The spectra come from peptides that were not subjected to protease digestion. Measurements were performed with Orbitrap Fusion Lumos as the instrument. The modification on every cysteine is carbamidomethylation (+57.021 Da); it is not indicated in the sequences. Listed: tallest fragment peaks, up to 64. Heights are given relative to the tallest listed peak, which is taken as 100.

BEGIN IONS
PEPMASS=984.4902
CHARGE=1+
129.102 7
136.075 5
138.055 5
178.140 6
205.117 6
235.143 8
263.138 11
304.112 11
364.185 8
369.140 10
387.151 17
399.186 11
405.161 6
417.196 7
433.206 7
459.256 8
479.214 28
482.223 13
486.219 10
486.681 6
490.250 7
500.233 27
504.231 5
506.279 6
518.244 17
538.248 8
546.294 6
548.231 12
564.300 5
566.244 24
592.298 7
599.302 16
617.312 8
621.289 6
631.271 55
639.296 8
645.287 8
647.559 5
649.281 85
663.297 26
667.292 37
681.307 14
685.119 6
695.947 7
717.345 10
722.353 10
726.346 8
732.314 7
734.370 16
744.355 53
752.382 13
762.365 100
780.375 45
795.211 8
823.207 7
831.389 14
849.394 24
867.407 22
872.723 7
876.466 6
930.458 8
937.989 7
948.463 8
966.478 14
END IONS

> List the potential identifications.
YVTDSTISV - secure, 99%

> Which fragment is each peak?
imm(Y) (136.08) | y2+ (205.12) | a2+ (235.14) | b2+ (263.14) | TDS internal (304.11) | b3+ (364.19) | TDST internal (405.16) | DSTI internal (417.20) | b4+ (479.21) | y5+ (506.28) | a5+ (538.25) | b5-H2O+ (548.23) | b5+ (566.24) | a6+ (639.30) | b6-H2O+ (649.28) | b6+ (667.29) | y7+ (722.35) | a7+ (752.38) | b7-H2O+ (762.37) | b7+ (780.38) | b8-H2O+ (849.39) | b8+ (867.41) | p-H2O+ (966.48)

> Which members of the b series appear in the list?
b2, b3, b4, b5, b6, b7 and b8.

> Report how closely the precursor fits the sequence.
From the calculated m/z, 984.4884, an error of +1.8 ppm follows.

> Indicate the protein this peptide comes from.
Sterile alpha motif domain-containing protein 9-like (SAMD9L, Q8IVG5, Homo sapiens), residues 931 to 939.